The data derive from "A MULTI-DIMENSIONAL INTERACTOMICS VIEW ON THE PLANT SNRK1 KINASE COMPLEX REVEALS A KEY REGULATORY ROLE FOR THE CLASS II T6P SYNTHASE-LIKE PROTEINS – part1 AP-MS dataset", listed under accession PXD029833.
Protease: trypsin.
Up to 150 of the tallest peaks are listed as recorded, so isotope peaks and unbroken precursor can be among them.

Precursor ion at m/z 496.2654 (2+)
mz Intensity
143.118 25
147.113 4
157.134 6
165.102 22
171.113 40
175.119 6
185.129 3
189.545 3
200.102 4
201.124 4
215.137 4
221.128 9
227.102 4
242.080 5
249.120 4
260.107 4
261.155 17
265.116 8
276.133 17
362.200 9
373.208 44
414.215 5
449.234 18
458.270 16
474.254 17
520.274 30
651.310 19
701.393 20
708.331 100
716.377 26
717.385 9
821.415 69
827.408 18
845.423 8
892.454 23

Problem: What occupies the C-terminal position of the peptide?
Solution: Lysine, i.e. K.

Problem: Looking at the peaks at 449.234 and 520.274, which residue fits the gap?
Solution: They sit 71.040 apart, and that matches alanine (A) (residue mass 71.037).

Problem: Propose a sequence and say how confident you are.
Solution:
1. VALGMASTGGK (99%)

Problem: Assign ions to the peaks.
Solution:
- 147.113: y_1
- 261.155: y_3
- 362.200: y_4
- 449.234: y_5
- 520.274: y_6
- 651.310: y_7
- 708.331: y_8
- 821.415: y_9
- 892.454: y_10
- 171.113: b_2
- 845.423: b_10
- 827.408: b_10-18
- 143.118: a_2
- 157.134: AL-28 internal
- 185.129: AL internal
- 260.107: GMA internal

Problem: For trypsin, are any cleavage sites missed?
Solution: No.

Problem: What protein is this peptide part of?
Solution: SNW/SKI-interacting protein (SKIP, O80653), residues 442 to 452; number of other genes with the same peptide: 2.

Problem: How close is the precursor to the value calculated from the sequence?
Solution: Calculated m/z: 496.2657; error: -0.6 ppm.

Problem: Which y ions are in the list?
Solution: y1, y3, y4, y5, y6, y7, y8, y9 and y10.